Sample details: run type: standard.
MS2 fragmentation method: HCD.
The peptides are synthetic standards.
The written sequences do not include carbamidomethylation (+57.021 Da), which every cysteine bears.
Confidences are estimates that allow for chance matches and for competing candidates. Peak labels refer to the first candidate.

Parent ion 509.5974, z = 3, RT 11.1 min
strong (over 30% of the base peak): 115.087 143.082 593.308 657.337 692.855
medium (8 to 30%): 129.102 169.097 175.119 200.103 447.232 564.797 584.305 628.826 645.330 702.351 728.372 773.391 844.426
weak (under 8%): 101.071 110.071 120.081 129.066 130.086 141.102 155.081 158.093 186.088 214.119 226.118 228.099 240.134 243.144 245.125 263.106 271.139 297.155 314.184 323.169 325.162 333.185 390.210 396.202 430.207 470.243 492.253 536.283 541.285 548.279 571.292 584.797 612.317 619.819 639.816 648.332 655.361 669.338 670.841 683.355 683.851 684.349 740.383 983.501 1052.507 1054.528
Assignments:
mz,ion
175.119,y1
333.185,y3
390.210,y4
447.232,y5
548.279,y6
645.330,y7
323.169,y7++
702.351,y8
773.391,y9
844.426,y10
536.283,y12++
564.797,y13++
593.308,y14++
628.826,y15++
657.337,y16++
692.855,y17++
728.372,y18++
143.082,b2
214.119,b3
271.139,b4
683.355,b9
158.093,y1-NH3
245.125,y2-NH3
430.207,y5-NH3
684.349,y8-H2O
983.501,y11-NH3
492.253,y11-NH3++
584.305,y14-H2O++
584.797,y14-NH3++
619.819,y15-H2O++
648.332,y16-H2O++
683.851,y17-H2O++
115.087,a2
243.144,a4
655.361,a9
101.071,internal AG-CO
129.066,internal AG
155.081,internal GP
186.088,internal GAG
200.103,internal AAG
226.118,internal AGP
297.155,internal AAGP
Best match: AAAGAGGARAAGPTGGASR
Est. probability: 0.99
Modifications: none
Elemental formula: C60H103N25O22
Theoretical neutral mass: 1525.7710 Da
Precursor mass error: -0.4 ppm
Order not shown by the fragments: A8-R9, A17-S18